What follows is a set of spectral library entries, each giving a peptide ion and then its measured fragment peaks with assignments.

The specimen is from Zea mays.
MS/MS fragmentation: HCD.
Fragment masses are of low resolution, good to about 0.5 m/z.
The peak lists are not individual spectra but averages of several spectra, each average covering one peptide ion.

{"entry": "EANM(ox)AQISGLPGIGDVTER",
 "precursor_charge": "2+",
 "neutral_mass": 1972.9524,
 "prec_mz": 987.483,
 "mz_values": [129.30, 135.96, 147.14, 175.11, 185.21, 187.14, 200.17, 272.21, 297.18, 298.19, 304.20, 381.21, 405.30, 444.29, 445.23, 469.26, 470.38, 504.34, 515.29, 516.44, 532.40, 533.34, 604.38, 643.34, 644.32, 661.39, 676.39, 677.52, 691.47, 714.51, 716.48, 728.19, 729.61, 756.18, 757.23, 773.52, 774.44, 803.46, 837.62, 846.68, 873.89, 900.34, 925.60, 926.54, 943.56, 944.52, 955.87, 969.60, 975.11, 1013.75, 1056.61, 1082.72, 1113.70, 1114.76, 1195.73, 1200.70, 1201.68, 1310.82, 1313.82, 1314.71, 1424.90, 1441.97, 1512.94, 1513.82],
 "intensity_values": [10.1, 8.1, 6.0, 9.3, 5.9, 6.7, 9.0, 5.6, 10.1, 5.8, 5.4, 6.3, 5.1, 20.3, 6.4, 6.2, 5.9, 14.2, 8.5, 5.5, 7.0, 7.1, 6.3, 7.6, 7.6, 6.0, 20.2, 5.1, 5.4, 5.2, 5.7, 7.6, 5.6, 10.1, 6.9, 5.6, 7.8, 5.2, 5.7, 5.1, 5.5, 5.1, 6.2, 6.3, 100.0, 32.4, 5.9, 6.6, 6.6, 5.2, 7.4, 6.5, 30.9, 8.1, 5.3, 55.6, 19.1, 5.5, 26.0, 9.6, 5.5, 9.9, 7.7, 5.3],
 "annotation": ["", "", "", "y1", "", "", "", "", "b3-H2O", "", "y2", "", "y3", "b4-H2O", "", "", "", "y4", "b5-H2O", "", "", "b5", "", "b6-H2O", "b6-NH3", "b6", "y6", "y6 M+1", "", "", "", "", "", "", "", "", "b7", "", "", "", "", "", "y9-H2O", "y9-NH3", "y9", "y9 M+1", "", "", "", "", "y10", "", "y11", "y11 M+1", "", "y12", "y12 M+1", "", "y13", "y13 M+1", "y14-NH3", "y14", "y15", "y15 M+1"]}
Probability correct: 0.99